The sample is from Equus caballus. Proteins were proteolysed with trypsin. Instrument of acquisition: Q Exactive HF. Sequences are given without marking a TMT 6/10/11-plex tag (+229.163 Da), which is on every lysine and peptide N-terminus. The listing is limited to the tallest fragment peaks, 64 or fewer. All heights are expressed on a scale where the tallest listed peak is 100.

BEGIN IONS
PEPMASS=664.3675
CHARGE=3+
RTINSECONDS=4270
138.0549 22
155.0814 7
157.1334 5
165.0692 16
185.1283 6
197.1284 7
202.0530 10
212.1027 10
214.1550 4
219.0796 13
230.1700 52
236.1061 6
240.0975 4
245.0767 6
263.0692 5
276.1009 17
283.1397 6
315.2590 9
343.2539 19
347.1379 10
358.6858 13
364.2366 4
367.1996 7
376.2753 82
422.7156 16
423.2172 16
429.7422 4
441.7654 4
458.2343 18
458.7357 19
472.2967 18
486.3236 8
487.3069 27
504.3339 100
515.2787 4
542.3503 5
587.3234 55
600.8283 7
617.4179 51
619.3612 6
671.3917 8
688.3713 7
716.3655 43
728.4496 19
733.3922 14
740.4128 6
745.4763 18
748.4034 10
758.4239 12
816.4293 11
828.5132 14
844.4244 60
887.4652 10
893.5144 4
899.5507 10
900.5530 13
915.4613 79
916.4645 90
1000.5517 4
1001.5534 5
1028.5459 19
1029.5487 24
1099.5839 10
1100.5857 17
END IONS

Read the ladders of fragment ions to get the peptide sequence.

The precursor has m/z 664.3675 and charge 3+, which gives a neutral mass of 1990.081 Da.

Start at 19.018 (water plus a proton) and follow the y series from the C-terminus:
y1 376.2753: +357.2575 = K(+229.16)
y2 504.3339: +128.0586 = Q
y3 617.4179: +113.0840 = L/I
y4 745.4763: +128.0584 = Q
Gap between the last y ion and the whole peptide (MH+): 1245.61 = a gap, left open

Reading from the N-terminal end, the b series starts at a proton (1.007):
b1 343.2539: +342.2466 = L/I with the terminal +229.16
b2 472.2967: +129.0428 = E
b3 587.3234: +115.0267 = D
b4 716.3655: +129.0421 = E
b5 844.4244: +128.0589 = Q
b6 915.4613: +71.0369 = A
b7 1028.5459: +113.0846 = L/I
b8 1099.5839: +71.0380 = A

Given the precursor mass, the b ion at 1099.5839 and the y ion at 745.4763 break bonds that are 147.04 apart: M(+15.99)

Peptide match IEDEQALAM[+15.9949]QLQK; calc. mass 1990.081 Da. The ladders do not distinguish L from I.

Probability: 99%
Ion assignments: int AL-CO = 157.1334 | int AL = 185.1283 | int AM[+15.9949] = 219.0796 | tag ion = 230.1700 | int ED = 245.0767 | int M[+15.9949]Q = 276.1009 | a1 = 315.2590 | b1 = 343.2539 | int AM[+15.9949]Q = 347.1379 | y1 = 376.2753 | b2 = 472.2967 | y2-H2O = 486.3236 | y2-NH3 = 487.3069 | y2 = 504.3339 | b3 = 587.3234 | y3 = 617.4179 | a4 = 688.3713 | b4 = 716.3655 | y4-NH3 = 728.4496 | y4 = 745.4763 | a5 = 816.4293 | y5-CH4SO = 828.5132 | b5 = 844.4244 | a6 = 887.4652 | y6-CH4SO = 899.5507 | b6 = 915.4613 | b6 M+1 = 916.4645 | a7 = 1000.5517 | b7 = 1028.5459 | b7 M+1 = 1029.5487 | b8 = 1099.5839